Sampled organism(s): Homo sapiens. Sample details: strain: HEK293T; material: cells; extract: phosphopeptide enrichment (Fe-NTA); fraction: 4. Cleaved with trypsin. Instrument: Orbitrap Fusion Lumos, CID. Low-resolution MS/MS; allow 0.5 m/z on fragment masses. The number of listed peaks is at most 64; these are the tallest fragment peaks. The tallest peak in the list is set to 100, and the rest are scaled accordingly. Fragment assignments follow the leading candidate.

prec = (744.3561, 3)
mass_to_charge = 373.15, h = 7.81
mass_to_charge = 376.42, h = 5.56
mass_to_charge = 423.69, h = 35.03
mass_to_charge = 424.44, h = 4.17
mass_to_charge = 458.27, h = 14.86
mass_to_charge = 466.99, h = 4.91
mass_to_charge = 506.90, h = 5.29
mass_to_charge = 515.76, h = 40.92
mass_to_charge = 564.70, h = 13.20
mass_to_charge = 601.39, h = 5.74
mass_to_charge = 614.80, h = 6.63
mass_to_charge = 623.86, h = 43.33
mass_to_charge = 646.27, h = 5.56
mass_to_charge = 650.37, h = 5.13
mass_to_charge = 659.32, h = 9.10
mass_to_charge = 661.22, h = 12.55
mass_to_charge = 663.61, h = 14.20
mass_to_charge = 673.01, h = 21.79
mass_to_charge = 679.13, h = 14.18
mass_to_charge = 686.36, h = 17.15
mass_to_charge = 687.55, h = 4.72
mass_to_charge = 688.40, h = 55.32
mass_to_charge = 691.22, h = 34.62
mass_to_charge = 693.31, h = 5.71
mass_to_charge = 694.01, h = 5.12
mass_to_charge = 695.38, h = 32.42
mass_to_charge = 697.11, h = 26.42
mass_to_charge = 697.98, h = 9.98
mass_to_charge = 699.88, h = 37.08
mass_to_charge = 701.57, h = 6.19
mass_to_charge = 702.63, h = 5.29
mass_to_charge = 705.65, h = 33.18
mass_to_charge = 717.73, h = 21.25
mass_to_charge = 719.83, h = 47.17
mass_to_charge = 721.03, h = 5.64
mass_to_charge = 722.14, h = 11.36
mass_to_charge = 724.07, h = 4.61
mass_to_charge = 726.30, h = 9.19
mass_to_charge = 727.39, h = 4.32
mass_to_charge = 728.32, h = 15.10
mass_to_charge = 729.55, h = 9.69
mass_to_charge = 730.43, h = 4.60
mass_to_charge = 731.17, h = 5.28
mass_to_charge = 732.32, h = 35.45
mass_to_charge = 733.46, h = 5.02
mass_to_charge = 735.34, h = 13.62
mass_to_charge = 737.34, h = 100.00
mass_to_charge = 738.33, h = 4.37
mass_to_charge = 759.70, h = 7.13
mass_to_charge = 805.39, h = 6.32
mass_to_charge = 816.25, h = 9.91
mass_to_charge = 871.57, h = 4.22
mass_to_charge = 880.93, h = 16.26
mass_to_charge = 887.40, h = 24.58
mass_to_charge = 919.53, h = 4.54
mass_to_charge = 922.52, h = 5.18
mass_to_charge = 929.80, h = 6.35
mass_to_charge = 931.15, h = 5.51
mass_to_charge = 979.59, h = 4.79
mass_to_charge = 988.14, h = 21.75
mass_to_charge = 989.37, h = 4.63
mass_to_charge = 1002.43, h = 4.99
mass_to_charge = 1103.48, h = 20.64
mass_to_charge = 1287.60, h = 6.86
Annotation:
373.15: y3
887.40: y8
1002.43: y9
1103.48: y10
693.31: y12++
423.69: b4++
564.70: b6++
673.01: b8++
1287.60: y12-H3PO4
458.27: b5-H3PO4++
515.76: b6-H3PO4++
623.86: b8-H3PO4++
659.32: b9-H3PO4++
880.93: b13-H3PO4++
816.25: y7 or b12-H3PO4++
Interpretation: [+229.1629]-K[+229.1629]GSDS[+79.9663]DTDASNLETPR
Match probability: 98%
Modified residues: a TMT 6/10/11-plex tag on the N-terminus, a TMT 6/10/11-plex tag on K1 and phosphorylation on S5
Calculated mass: 2230.0520 Da
Precursor error: -2.5 ppm
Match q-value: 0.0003
Species: Homo sapiens
Measured neutral mass: 2230.046 Da